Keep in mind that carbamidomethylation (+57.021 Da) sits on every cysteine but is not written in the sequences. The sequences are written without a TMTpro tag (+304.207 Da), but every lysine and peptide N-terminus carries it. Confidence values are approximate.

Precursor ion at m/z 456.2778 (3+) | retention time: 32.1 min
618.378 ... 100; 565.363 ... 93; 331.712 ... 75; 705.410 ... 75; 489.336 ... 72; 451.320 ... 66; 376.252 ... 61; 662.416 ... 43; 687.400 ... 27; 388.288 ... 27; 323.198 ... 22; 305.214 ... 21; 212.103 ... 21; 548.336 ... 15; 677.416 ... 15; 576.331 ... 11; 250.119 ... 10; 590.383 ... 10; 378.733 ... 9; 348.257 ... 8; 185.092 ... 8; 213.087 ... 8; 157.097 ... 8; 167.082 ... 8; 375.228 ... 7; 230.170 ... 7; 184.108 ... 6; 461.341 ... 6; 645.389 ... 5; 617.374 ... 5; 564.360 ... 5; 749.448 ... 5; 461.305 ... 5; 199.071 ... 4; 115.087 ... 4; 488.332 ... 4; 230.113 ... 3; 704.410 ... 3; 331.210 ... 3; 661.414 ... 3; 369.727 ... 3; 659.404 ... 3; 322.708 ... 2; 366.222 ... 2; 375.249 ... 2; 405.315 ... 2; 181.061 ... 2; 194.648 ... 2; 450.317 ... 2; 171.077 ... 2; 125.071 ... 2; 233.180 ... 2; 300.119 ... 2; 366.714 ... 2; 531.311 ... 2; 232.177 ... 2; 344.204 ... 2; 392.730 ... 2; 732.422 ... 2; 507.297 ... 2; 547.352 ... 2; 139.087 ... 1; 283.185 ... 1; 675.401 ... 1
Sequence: AIESPNK
Confidence in the match: confident, 99%
PTMs: only the fixed ones
Molecular formula: C48[13C]14H105N11[15N]4O18
Monoisotopic mass: 1365.8113 Da
Matched intensity: 84%
Bonds covered: 6 of 6
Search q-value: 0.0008
From protein: Receptor expression-enhancing protein 5 (Reep5, Q60870)
Protein positions: 70-76
Taxon: Mus musculus
Residues the ladder does not order: none
Peak identities:
451.320,y1
565.363,y2
283.185,y2^2
662.416,y3
331.712,y3^2
749.448,y4
375.228,y4^2
376.252,b1
489.336,b2
618.378,b3
705.410,b4
547.352,y2-H2O
548.336,y2-NH3
645.389,y3-NH3
323.198,y3-NH3^2
732.422,y4-NH3
366.222,y4-H2O^2
366.714,y4-NH3^2
687.400,b4-H2O
348.257,a1
461.341,a2
590.383,a3
677.416,a4
157.097,int(SP-CO)
167.082,int(SP-H2O)
184.108,int(PN-CO)
185.092,int(SP)
212.103,int(PN)
305.214,cleaved tag

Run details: The sample was obtained from Mus musculus. Recorded for this sample: extract: streptavidin-enriched biotinylated proteins. The protein sample was treated with trypsin for digestion. Peptides were fragmented with HCD.